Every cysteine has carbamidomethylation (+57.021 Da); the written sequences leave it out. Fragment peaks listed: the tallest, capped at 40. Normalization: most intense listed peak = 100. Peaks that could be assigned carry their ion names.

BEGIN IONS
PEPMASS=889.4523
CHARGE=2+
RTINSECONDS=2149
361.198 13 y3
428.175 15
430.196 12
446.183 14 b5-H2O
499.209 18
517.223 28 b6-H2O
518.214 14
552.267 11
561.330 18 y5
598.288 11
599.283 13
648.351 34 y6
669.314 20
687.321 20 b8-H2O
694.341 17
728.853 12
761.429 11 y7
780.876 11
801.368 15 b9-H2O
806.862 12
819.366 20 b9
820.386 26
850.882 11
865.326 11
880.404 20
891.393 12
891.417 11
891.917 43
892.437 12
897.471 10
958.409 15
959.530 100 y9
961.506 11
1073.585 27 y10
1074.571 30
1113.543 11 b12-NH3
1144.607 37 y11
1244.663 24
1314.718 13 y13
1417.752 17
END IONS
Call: SSSTTAVANPTLSSLDVK
Certainty: 0.90
Mods: none
Formula: C74H128N20O30
Theoretical neutral mass: 1776.9105 Da
Error: -11.5 ppm
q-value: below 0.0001
Order taken from the database: S1-T5, A6-V7, P10-T11, S14-L15, D16-K18

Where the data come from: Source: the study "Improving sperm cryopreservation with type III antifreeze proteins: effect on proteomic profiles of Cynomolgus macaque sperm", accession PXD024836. Conditions of this sample: organism: Macaca fascicularis; material: sperm. The digestion used trypsin. Tandem mass spectra were obtained on timsTOF Pro.